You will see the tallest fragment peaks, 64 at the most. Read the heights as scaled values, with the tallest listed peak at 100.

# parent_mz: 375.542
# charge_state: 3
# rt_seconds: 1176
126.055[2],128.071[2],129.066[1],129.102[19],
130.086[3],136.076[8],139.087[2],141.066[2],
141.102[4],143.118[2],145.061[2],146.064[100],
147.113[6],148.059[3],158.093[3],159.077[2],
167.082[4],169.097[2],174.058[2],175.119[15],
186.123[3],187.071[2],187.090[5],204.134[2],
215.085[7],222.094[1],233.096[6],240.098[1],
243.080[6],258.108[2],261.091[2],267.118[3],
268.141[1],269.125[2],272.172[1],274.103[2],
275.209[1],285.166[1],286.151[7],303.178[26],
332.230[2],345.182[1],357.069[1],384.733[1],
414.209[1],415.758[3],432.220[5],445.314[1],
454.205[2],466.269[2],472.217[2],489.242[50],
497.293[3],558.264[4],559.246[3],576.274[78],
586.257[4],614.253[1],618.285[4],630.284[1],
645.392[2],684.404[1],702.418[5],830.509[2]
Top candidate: MYKEQIK(cam)K (low)
Peak labels:
  129.10 y1-H2O
  130.09 y1-NH3
  136.08 imm. Y
  147.11 y1
  267.12 a2
  332.23 y2
  415.76 y6^2
  445.31 y3
  497.29 y7^2
  684.40 y5-H2O
  702.42 y5
  830.51 y6

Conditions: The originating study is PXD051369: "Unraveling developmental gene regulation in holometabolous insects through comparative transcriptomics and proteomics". Sample organism: Bombyx mori. The sample: material: whole animal; time: egg, freshly laid (white); stage: egg. The protein sample was treated with trypsin for digestion. Acquired on Orbitrap Exploris 480 with HCD.